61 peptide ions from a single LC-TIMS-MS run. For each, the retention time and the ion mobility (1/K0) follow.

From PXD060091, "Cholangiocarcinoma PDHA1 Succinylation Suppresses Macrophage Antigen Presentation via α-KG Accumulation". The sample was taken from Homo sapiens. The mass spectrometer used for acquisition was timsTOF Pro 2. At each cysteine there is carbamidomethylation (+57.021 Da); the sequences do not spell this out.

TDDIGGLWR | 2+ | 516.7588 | 36.1 min | 0.839
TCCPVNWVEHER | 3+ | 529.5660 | 24.9 min | 0.820
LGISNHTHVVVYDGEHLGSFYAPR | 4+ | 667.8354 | 35.2 min | 0.966
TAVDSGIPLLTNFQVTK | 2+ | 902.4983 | 54.4 min | 1.112
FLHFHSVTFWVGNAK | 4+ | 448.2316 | 43.7 min | 0.832
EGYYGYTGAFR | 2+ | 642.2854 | 31.3 min | 0.939
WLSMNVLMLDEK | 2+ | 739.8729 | 55.4 min | 1.022
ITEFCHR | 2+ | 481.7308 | 9.0 min | 0.826
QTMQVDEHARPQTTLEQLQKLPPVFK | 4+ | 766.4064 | 41.9 min | 0.982
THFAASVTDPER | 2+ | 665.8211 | 14.9 min | 0.941
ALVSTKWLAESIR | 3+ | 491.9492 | 41.9 min | 0.818
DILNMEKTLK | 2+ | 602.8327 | 32.7 min | 0.963
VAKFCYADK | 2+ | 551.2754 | 11.6 min | 0.879
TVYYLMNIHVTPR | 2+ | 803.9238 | 42.0 min | 1.092
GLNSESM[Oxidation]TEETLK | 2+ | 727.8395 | 14.7 min | 0.980
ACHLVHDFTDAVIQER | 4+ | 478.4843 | 32.8 min | 0.823
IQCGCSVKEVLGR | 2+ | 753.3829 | 20.2 min | 1.048
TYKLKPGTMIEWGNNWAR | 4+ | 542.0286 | 38.8 min | 0.795
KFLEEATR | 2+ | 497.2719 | 11.6 min | 0.859
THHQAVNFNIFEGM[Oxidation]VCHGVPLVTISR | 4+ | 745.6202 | 46.2 min | 0.856
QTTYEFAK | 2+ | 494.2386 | 16.3 min | 0.863
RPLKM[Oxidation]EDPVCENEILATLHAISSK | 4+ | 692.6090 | 47.4 min | 0.954
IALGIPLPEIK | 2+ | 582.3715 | 54.3 min | 0.904
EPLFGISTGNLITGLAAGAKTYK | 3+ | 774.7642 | 54.9 min | 1.043
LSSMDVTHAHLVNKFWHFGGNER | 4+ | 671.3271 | 37.8 min | 0.924
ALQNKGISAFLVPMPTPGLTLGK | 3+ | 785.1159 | 55.1 min | 0.986
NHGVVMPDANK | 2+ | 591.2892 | 10.2 min | 0.908
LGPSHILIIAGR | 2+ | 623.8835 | 35.2 min | 0.950
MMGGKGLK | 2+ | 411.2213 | 7.4 min | 0.798
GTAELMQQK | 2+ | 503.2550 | 12.2 min | 0.832
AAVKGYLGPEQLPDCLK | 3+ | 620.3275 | 35.9 min | 0.851
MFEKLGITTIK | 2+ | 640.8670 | 35.4 min | 0.989
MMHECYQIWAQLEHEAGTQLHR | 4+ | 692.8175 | 44.3 min | 0.914
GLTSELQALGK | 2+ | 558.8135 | 37.3 min | 0.898
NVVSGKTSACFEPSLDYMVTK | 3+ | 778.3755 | 39.8 min | 0.918
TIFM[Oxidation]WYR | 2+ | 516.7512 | 42.8 min | 0.844
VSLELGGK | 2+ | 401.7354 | 23.0 min | 0.757
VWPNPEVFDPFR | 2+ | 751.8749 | 56.7 min | 1.010
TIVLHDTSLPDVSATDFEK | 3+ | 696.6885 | 42.7 min | 0.905
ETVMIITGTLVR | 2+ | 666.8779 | 47.7 min | 0.976
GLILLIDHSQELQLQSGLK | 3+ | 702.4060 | 51.4 min | 0.977
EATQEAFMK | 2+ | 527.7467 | 16.9 min | 0.878
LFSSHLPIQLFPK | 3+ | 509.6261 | 50.5 min | 0.841
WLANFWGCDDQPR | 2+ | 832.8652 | 49.9 min | 1.053
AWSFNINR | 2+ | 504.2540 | 36.4 min | 0.836
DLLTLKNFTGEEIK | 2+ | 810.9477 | 46.3 min | 1.110
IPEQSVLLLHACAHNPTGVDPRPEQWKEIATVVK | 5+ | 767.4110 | 44.9 min | 1.058
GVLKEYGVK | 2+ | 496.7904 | 25.9 min | 0.918
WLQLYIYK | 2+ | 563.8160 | 49.7 min | 0.902
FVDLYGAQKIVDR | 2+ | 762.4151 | 36.8 min | 1.098
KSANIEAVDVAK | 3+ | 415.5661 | 14.1 min | 0.757
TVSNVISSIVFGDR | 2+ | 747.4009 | 55.0 min | 1.028
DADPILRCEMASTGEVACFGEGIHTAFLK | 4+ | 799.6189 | 40.0 min | 1.045
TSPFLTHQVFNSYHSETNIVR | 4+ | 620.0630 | 34.9 min | 0.919
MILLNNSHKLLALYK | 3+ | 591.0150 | 40.0 min | 0.905
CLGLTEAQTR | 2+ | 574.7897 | 19.6 min | 0.915
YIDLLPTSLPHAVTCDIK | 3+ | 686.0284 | 51.0 min | 0.895
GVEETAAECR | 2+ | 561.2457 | 8.3 min | 0.886
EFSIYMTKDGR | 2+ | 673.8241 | 27.5 min | 1.002
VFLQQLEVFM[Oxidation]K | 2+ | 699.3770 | 51.4 min | 1.018
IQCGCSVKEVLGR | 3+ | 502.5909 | 20.2 min | 0.810